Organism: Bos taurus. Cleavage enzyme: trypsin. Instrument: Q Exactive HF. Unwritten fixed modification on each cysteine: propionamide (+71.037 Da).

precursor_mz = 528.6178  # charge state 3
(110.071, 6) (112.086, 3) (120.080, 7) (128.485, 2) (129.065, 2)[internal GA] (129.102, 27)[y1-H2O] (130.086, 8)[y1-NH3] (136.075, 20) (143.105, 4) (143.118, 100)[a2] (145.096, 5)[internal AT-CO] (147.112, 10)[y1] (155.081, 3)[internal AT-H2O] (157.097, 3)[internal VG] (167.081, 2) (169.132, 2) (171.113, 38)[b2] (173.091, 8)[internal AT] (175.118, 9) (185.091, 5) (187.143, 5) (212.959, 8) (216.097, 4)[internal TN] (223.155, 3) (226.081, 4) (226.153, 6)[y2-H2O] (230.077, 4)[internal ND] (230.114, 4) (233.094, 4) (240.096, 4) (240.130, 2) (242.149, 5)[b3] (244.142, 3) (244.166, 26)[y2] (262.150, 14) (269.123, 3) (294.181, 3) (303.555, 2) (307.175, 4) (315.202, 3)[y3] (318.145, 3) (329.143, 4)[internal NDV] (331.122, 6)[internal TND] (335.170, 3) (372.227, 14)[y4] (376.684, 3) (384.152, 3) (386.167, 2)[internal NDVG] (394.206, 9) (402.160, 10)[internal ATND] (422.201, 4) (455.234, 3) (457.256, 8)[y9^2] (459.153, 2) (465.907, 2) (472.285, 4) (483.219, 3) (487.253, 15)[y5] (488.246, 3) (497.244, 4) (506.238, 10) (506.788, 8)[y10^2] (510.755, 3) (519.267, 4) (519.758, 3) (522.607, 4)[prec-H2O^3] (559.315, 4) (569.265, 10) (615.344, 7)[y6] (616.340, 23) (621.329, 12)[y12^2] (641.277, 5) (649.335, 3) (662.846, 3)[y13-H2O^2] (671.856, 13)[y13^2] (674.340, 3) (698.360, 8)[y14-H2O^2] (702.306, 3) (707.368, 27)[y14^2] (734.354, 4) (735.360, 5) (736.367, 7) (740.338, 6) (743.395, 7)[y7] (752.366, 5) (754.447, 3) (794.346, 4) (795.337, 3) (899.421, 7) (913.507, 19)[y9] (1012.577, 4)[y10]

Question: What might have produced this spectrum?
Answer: GIATNDVGIQKDGAPK
Assignment confidence: 99%

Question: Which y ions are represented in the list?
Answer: y1, y2, y3, y4, y5, y6, y7, y9, y10, y12, y13 and y14.

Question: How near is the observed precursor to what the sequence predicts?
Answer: Compared with the calculated m/z (528.6178), the error amounts to +0.1 ppm.

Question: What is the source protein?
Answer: Electron transfer flavoprotein-ubiquinone oxidoreductase, mitochondrial (ETFDH, Q2KIG0), residues 213 to 228.

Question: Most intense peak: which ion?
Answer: m/z 143.118 is a2: the first 2 residues (GI), charge 1+, minus CO.